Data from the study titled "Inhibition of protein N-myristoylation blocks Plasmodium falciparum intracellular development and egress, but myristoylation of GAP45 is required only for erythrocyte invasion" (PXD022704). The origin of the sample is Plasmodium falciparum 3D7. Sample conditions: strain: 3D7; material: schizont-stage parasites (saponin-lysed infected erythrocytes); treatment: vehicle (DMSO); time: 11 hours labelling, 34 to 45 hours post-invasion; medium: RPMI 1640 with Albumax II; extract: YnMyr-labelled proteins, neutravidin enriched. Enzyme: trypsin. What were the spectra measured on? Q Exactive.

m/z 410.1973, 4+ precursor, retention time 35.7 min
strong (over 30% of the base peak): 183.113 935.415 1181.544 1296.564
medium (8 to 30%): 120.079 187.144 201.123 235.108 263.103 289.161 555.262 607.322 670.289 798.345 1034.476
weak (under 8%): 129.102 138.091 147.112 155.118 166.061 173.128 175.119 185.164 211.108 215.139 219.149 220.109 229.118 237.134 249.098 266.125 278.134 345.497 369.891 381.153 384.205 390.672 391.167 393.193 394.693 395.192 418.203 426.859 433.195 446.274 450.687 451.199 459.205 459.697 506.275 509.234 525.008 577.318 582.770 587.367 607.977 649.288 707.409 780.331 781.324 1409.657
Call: EVLDFVHQDHENR, probability 99%
Modified residues: none
Molecular formula: C70H104N22O24
Calculated mass: 1636.7594 Da
Mass error: +0.4 ppm
Bond coverage: 10 of 12
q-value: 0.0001
From protein: Translocation protein SEC63, putative (PF3D7_1318800, Q8IEC8)
Location: 413-425
Protein's organism: Plasmodium falciparum
Precursor neutral mass: 1636.760 Da
Order taken from the database: E1-V2, V6-H7
Annotated peaks: {"y1": 175.119, "y2": 289.161, "y3": 418.203, "y4": 555.262, "y4^2+": 278.134, "y5": 670.289, "y6": 798.345, "y8": 1034.476, "y8^3+": 345.497, "y9": 1181.544, "y10": 1296.564, "y11": 1409.657, "b2": 229.118, "y6-18": 780.331, "y6-17": 781.324, "y6-18^2+": 390.672, "y6-17^2+": 391.167, "y7-18^2+": 459.205, "y7-17^2+": 459.697, "b2-18": 211.108, "a2": 201.123, "internal DF-28": 235.108, "internal VH": 237.134, "internal DF": 263.103, "internal HQ": 266.125, "internal HQD": 381.153, "internal FVH": 384.205, "imm F": 120.079}